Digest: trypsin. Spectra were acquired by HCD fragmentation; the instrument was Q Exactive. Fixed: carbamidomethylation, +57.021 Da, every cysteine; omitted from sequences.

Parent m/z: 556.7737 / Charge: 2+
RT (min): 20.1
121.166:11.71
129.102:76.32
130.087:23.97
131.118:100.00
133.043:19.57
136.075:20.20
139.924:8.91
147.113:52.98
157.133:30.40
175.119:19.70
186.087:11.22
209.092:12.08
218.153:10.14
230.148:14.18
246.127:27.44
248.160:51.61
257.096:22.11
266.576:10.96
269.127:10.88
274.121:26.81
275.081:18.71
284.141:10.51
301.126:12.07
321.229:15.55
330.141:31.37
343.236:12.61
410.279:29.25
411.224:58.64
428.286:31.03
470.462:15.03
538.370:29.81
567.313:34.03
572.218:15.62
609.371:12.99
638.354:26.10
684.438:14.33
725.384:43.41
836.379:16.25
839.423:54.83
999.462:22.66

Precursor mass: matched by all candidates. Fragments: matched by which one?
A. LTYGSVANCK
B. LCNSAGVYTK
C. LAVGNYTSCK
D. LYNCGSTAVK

Choice B, LCNSAGVYTK.

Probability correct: 0.99
Ions assigned: 147.113: y_1 | 248.160: y_2 | 411.224: y_3 | 567.313: y_5 | 638.354: y_6 | 725.384: y_7 | 839.423: y_8 | 999.462: y_9 | 274.121: b_2 | 129.102: y_1-18 | 130.087: y_1-17 | 230.148: y_2-18 | 246.127: a_2 | 275.081: internal CN | 330.141: internal NSAG | 133.043: imm C(cam) | 136.075: imm Y